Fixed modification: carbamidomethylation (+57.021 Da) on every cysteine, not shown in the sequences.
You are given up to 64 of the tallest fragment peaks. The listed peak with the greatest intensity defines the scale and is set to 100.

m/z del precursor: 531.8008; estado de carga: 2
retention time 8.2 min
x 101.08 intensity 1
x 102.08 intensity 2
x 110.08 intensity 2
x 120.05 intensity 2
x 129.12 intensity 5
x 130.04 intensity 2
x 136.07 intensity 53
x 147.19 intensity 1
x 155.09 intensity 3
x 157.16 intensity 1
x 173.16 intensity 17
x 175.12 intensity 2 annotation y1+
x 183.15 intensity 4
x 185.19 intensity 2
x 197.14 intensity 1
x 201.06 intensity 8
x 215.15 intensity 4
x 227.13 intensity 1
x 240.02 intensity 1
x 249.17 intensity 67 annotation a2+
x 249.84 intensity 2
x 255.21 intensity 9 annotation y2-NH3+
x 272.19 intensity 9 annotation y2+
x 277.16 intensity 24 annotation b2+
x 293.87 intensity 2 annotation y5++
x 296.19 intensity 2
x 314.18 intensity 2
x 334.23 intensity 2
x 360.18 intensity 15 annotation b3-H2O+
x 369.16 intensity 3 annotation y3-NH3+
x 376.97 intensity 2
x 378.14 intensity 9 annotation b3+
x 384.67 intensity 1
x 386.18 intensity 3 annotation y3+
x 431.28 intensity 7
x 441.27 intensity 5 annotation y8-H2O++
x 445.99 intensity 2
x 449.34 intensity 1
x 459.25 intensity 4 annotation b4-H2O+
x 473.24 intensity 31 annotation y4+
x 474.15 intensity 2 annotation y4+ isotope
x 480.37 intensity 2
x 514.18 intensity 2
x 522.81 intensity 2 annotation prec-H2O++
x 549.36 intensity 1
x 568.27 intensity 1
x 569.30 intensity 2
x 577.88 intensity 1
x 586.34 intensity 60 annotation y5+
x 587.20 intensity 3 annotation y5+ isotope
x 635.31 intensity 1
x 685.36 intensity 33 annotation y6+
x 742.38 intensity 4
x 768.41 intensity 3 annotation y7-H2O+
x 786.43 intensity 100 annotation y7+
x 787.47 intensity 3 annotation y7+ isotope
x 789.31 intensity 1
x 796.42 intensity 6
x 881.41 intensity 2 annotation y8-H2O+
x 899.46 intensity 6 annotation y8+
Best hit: YLTVISNPR, secure
Mods: none
Precursor mass error: +0.1 ppm
Intensity explained: 72%
Bond coverage: 8 of 8
Neutral mass: 1061.587 Da

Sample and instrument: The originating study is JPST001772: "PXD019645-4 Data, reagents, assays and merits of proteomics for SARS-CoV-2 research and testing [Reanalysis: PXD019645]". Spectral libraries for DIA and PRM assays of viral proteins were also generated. The protease here was trypsin. Instrument | Orbitrap Fusion Lumos. Fragments were measured at unit resolution, so match them within 0.5 m/z.